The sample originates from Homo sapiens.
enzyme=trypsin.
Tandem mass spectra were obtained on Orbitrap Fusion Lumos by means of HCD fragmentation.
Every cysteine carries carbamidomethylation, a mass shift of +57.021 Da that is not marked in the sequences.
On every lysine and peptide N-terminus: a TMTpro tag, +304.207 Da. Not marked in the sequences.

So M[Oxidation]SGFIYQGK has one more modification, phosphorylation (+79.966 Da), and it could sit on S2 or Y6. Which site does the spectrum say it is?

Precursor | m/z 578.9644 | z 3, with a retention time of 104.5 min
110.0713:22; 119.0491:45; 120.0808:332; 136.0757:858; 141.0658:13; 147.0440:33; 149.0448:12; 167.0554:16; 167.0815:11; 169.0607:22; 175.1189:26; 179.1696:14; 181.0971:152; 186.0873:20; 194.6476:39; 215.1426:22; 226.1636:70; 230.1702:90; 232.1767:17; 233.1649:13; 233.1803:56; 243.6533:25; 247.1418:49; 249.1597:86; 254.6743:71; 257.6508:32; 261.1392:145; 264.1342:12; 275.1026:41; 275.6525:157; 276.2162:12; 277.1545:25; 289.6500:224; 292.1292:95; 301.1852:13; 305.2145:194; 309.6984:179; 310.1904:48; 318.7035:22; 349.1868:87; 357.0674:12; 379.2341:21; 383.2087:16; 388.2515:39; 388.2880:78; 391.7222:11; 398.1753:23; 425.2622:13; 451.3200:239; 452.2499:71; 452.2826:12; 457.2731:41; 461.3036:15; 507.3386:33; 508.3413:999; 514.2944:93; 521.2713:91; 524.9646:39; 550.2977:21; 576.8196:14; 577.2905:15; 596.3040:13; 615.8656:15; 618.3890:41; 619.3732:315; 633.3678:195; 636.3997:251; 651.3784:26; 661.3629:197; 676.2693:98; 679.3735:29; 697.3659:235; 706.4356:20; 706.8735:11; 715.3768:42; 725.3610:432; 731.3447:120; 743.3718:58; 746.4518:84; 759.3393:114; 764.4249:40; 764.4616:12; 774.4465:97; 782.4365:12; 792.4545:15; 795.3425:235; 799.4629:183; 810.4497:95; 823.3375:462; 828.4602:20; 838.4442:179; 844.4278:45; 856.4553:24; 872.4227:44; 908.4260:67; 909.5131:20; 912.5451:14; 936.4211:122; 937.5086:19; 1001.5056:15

Localized to S2: M[Oxidation]S[Phospho]GFIYQGK. S2 accounts for y4 at 799.4629, b4 at 823.3375 and b5 at 936.4211, which Y6 cannot do.

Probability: 99%
Interpreted peaks:
451.32	y1 +K
226.16	y1 2+
508.34	y2 +G
254.67	y2 2+
636.40	y3 +Q
318.70	y3 2+
799.46	y4 +Y
912.55	y5 +I
452.25	b1 +M[Oxidation]
676.27	b3 +S[Phospho]G
823.34	b4 +F
936.42	b5 +I
618.39	y3-H2O
619.37	y3-NH3
310.19	y3-NH3 2+
782.44	y4-NH3
391.72	y4-NH3 2+
521.27	b2-H3PO4
725.36	b4-H3PO4
759.34	b4-CH4SO
838.44	b5-H3PO4
872.42	b5-CH4SO
1001.51	b6-H3PO4
795.34	a4
908.43	a5
186.09	internal QG
249.16	internal IY-CO
264.13	internal YQ-CO
277.15	internal IY
292.13	internal YQ
120.08	immonium F
136.08	immonium Y
305.21	cleaved tag